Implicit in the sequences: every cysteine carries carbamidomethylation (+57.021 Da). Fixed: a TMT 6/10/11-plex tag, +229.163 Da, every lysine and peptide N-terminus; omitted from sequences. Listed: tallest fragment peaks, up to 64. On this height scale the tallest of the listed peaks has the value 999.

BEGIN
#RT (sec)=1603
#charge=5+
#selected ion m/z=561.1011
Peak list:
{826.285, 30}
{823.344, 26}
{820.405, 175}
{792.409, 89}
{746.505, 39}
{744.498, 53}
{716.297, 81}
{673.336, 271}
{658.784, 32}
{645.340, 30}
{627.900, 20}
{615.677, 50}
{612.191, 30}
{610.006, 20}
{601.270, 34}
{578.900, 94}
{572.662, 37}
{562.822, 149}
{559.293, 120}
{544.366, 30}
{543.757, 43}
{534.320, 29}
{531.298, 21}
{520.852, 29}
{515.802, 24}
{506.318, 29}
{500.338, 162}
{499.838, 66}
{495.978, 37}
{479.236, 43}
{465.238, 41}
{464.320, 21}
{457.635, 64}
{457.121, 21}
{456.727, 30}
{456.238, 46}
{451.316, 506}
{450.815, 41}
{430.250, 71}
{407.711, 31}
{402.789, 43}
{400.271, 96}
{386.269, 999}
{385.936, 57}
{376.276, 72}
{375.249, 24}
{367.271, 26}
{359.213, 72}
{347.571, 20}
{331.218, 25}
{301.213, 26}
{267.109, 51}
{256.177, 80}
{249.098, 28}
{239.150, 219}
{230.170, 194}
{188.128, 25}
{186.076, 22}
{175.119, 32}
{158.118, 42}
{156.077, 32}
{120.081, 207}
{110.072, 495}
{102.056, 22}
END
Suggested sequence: EAENFHEDDDVDVRPAKK, probability 99%
Modifications: only the fixed ones; Calculated mass: 2800.4600 Da; Precursor mass error: +3.2 ppm; Share of listed intensity explained: 75%; Cleavages seen: 15 of 17; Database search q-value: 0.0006; Precursor neutral mass: 2800.469 Da
Labelled peaks:
ion	m/z
imm E	102.056
imm H	110.072
imm F	120.081
cleaved tag	230.170
int HE-H2O	249.098
int VR	256.177
int HE	267.109
y4³⁺	301.213
a1	331.218
b1	359.213
y2²⁺	367.271
y1	376.276
y6³⁺	386.269
y3²⁺	402.789
b2	430.250
y4²⁺	451.316
y8³⁺	457.635
b6²⁺	479.236
y9³⁺	495.978
y5-NH3²⁺	520.852
a3	531.298
y10³⁺	534.320
b7²⁺	543.757
b3	559.293
y11³⁺	572.662
y6²⁺	578.900
b8²⁺	601.270
y12³⁺	615.677
y7-NH3²⁺	627.900
a4	645.340
b9²⁺	658.784
b4	673.336
b10²⁺	716.297
a5	792.409
b5	820.405
b12²⁺	823.344

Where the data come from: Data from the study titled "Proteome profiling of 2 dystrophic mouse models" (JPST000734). Sampled organism(s): Mus musculus. The peptides come from proteins digested with trypsin. MS2 spectra: HCD, acquired on Q Exactive.